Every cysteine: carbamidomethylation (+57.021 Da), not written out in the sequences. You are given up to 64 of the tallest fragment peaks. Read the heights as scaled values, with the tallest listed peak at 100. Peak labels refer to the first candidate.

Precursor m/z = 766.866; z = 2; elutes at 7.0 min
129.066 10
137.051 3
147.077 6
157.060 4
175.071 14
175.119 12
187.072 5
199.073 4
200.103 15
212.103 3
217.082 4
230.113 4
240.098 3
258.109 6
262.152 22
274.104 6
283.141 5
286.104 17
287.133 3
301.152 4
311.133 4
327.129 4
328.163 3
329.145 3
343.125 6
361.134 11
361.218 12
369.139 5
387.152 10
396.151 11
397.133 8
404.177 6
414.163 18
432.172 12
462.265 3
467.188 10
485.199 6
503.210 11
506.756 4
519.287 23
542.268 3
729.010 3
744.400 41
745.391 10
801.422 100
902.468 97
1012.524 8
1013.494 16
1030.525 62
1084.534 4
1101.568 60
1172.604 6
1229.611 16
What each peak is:
175.119	y1
262.152	y2
361.218	y3
462.265	y4
519.287	y5
744.400	y7
801.422	y8
902.468	y9
1030.525	y10
1101.568	y11
1172.604	y12
1229.611	y13
175.071	b2
361.134	b4
432.172	b5
503.210	b6
1012.524	y10-H2O
1013.494	y10-NH3
506.756	y10-H2O²⁺
1084.534	y11-NH3
157.060	b2-H2O
286.104	b3-H2O
343.125	b4-H2O
414.163	b5-H2O
485.199	b6-H2O
147.077	a2
404.177	a5
129.066	internal-GA
187.072	internal-EG
199.073	internal-SE-H2O
200.103	internal-AQ
212.103	internal-QT-H2O
217.082	internal-SE
230.113	internal-QT
240.098	internal-EGA-H2O
258.109	internal-EGA
274.104	internal-SEG
283.141	internal-GPQ
287.133	internal-QTG
301.152	internal-AQT
328.163	internal-GAAQ
329.145	internal-EGAA
Proposed sequence: SSEGAAQTGPQGTVSR [very high]
Formula: C60H101N21O26; Theoretical neutral mass: 1531.7227 Da; Explained intensity: 90%; Organism: Myxococcus xanthus

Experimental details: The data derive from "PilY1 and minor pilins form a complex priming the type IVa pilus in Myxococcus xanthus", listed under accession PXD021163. Organism(s): Myxococcus xanthus DK 1622. Sample conditions: strain: DK1622 derivative. The protease here was trypsin. Spectra from Q Exactive.